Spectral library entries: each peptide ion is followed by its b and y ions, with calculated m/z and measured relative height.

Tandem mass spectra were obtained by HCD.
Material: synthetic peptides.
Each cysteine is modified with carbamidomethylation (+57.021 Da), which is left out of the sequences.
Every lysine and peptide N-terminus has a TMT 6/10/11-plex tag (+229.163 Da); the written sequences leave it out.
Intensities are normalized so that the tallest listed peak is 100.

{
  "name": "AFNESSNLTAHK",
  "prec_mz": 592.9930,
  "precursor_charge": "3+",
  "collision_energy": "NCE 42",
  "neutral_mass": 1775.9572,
  "peaks": [[257.1710, 52, "y2²⁺"], [292.6895, 11, "y3²⁺"], [301.2073, 27, "b1"], [343.2133, 6, "y4²⁺"], [376.2757, 100, "y1"], [448.2757, 25, "b2"], [513.3347, 57, "y2"], [562.3187, 39, "b3"], [584.3718, 36, "y3"], [685.4194, 26, "y4"], [691.3613, 40, "b4"], [778.3933, 24, "b5"], [798.5035, 4, "y5"], [865.4253, 20, "b6"], [979.4683, 27, "b7"], [1092.5522, 2, "b8"]]
}

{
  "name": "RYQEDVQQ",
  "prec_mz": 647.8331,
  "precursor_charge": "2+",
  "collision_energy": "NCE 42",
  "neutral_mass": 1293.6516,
  "peaks": [[147.0764, 11, "y1"], [386.2713, 4, "b1"], [403.7216, 8, "b4²⁺"], [461.2350, 100, "b5²⁺"], [510.7692, 5, "b6²⁺"], [549.3347, 6, "b2"], [574.7985, 8, "b7²⁺"], [677.3932, 2, "b3"], [921.4628, 41, "b5"], [1020.5312, 5, "b6"]]
}

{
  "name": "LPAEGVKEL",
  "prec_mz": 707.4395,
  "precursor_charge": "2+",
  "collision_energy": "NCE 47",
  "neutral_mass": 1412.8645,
  "peaks": [[343.2543, 100, "b1"], [440.3070, 7, "b2"], [511.3441, 7, "b3"], [618.4024, 26, "y3"], [640.3867, 8, "b4"], [697.4082, 10, "b5"], [717.4708, 5, "y4"], [774.4922, 15, "y5"], [796.4766, 3, "b6"], [903.5349, 7, "y6"], [974.5720, 7, "y7"], [1071.6248, 17, "y8"]]
}

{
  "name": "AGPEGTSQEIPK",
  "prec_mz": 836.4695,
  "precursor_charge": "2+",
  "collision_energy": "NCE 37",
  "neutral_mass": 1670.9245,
  "peaks": [[301.2073, 17, "b1"], [358.2288, 13, "b2"], [376.2757, 11, "y1"], [455.2816, 1, "b3"], [473.3285, 100, "y2"], [584.3242, 14, "b4"], [586.4125, 10, "y3"], [641.3456, 6, "b5"], [715.4551, 4, "y4"], [742.3933, 7, "b6"], [829.4253, 5, "b7"], [843.5137, 2, "y5"], [930.5458, 3, "y6"], [957.4839, 8, "b8"], [1031.5934, 1, "y7"], [1086.5265, 28, "b9"], [1088.6149, 3, "y8"], [1199.6106, 13, "b10"], [1314.7102, 2, "y10"], [1371.7317, 2, "y11"]]
}

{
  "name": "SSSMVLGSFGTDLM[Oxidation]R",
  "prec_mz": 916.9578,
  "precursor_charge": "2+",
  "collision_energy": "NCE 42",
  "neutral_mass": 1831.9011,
  "peaks": [[175.1190, 71, "y1"], [317.2022, 36, "b1"], [404.2343, 27, "b2"], [435.2384, 6, "y3"], [491.2663, 72, "b3"], [622.3068, 100, "b4"], [721.3752, 80, "b5"], [834.4592, 29, "b6"], [891.4807, 17, "b7"], [978.5128, 16, "b8"], [1125.5812, 2, "b9"], [1182.6027, 2, "b10"], [1398.6772, 6, "b12"]]
}

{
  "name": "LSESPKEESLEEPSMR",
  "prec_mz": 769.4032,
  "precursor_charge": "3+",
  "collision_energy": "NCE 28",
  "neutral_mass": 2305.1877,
  "peaks": [[175.1190, 38, "y1"], [306.1594, 4, "y2"], [343.2543, 26, "b1"], [430.2863, 8, "b2"], [490.2442, 100, "y4"], [550.8394, 13, "b6²⁺"], [559.3289, 17, "b3"], [615.3607, 22, "b7²⁺"], [619.2868, 31, "y5"], [646.3609, 12, "b4"], [679.8820, 35, "b8²⁺"], [723.3980, 18, "b9²⁺"], [779.9401, 20, "b10²⁺"], [782.3979, 3, "y11²⁺"], [830.9243, 21, "y12²⁺"], [844.4614, 50, "b11²⁺"], [861.4135, 4, "y7"], [874.4403, 21, "y13²⁺"], [908.9827, 93, "b12²⁺"], [948.4455, 9, "y8"], [982.4777, 22, "y15²⁺"], [1001.0251, 10, "b14²⁺"], [1066.5453, 12, "b15²⁺"]]
}

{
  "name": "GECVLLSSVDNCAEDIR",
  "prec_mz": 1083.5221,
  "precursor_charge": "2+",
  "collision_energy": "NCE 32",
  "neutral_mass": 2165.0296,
  "peaks": [[175.1190, 26, "y1"], [287.1917, 7, "b1"], [288.2030, 100, "y2"], [403.2299, 6, "y3"], [416.2343, 18, "b2"], [532.2725, 2, "y4"], [576.2649, 32, "b3"], [603.3097, 3, "y5"], [675.3333, 35, "b4"], [763.3403, 3, "y6"], [788.4174, 39, "b5"], [877.3832, 29, "y7"], [901.5015, 22, "b6"], [988.5335, 9, "b7"], [992.4102, 4, "y8"], [1075.5656, 7, "b8"], [1091.4786, 2, "y9"], [1174.6339, 1, "b9"], [1178.5106, 5, "y10"], [1265.5426, 11, "y11"], [1289.6609, 9, "b10"], [1378.6267, 8, "y12"], [1403.7039, 2, "b11"], [1491.7108, 5, "y13"], [1563.7345, 1, "b12"], [1590.7792, 2, "y14"], [1750.8098, 3, "y15"], [1878.8411, 2, "b15"], [1879.8524, 3, "y16"]]
}

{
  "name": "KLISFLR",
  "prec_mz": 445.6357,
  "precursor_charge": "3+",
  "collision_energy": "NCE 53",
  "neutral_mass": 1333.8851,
  "peaks": [[175.1190, 100, "y1"], [288.2030, 8, "y2"], [294.2177, 50, "b1²⁺"], [350.7597, 40, "b2²⁺"], [407.3018, 13, "b3²⁺"], [435.2714, 3, "y3"], [450.8178, 4, "b4²⁺"], [522.3035, 6, "y4"], [587.4281, 6, "b1"], [635.3875, 3, "y5"], [700.5121, 2, "b2"], [748.4716, 3, "y6"]]
}